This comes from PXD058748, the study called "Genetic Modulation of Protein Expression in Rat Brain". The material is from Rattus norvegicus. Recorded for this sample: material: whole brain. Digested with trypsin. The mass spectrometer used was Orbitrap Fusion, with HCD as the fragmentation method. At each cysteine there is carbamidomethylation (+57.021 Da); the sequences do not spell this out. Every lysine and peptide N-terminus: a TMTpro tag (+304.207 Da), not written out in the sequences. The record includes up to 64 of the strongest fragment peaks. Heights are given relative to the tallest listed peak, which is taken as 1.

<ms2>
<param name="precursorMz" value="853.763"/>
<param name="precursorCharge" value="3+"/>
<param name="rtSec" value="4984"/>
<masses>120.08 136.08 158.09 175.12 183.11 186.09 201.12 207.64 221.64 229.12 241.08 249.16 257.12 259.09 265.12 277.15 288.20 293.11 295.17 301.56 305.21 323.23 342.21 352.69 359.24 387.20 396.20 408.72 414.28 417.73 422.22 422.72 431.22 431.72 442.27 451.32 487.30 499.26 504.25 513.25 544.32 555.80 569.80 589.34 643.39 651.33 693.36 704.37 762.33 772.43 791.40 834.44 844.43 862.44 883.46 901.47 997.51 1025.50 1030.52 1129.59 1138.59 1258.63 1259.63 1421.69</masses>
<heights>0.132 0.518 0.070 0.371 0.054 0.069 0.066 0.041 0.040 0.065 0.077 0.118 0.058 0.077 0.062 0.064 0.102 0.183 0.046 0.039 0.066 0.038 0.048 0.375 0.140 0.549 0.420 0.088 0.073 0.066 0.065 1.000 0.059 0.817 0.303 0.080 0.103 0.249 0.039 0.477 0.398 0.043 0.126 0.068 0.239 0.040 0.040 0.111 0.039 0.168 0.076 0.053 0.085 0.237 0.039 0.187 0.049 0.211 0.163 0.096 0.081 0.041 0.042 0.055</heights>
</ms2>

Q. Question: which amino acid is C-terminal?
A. R (arginine).

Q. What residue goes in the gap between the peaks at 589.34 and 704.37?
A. Gap of 115.03 observed, consistent with residue mass 115.03 for aspartate (D).

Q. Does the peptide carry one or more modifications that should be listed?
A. No, nothing to report.

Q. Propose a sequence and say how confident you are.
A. HFDSAYLYEVEEEVGQAIR
Certainty: almost certain, 99%

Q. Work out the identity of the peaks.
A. b5-H2O(2+) = 422.72; b5(2+) = 431.72; b4-H2O(2+) = 387.20; immonium Y = 136.08; b6(2+) = 513.25; b4(2+) = 396.20; y5 = 544.32; b3(2+) = 352.69; y1 = 175.12; b1 = 442.27; y6 = 643.39; b5 = 862.44; b6 = 1025.50; y8 = 901.47; internal YE = 293.11; y7 = 772.43; y9 = 1030.52; y3 = 359.24; immonium F = 120.08; b7(2+) = 569.80; internal YL-CO = 249.16; b3 = 704.37; y4 = 487.30; y2 = 288.20; y10 = 1129.59; b5-H2O = 844.43; b7 = 1138.59; internal EE = 259.09; internal EE-H2O = 241.08; b4 = 791.40; a1 = 414.28; y1-NH3 = 158.09; internal GQ = 186.09; b2 = 589.34; cleaved tag = 305.21; internal EV-CO = 201.12; internal EV = 229.12; internal YL = 277.15; internal YE-CO = 265.12; internal GQA = 257.12; y12 = 1421.69; a5 = 834.44; a6 = 997.51; y3-NH3 = 342.21; b2(2+) = 295.17; y11 isotope = 1259.63; y11 = 1258.63; b1(2+) = 221.64; b8(2+) = 651.33; y8-H2O = 883.46; b6-H2O(2+) = 504.25

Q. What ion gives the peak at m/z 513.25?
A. Peak at m/z 513.25, assigned b6(2+): the first 6 residues (HFDSAY), charge 2+.

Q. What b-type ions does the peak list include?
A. b1, b2, b3, b4, b5, b6, b7 and b8.

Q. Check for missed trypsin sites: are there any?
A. No, none.

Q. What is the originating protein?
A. 3-alpha-hydroxysteroid dehydrogenase (Akr1c9, P23457), residues 48 to 66.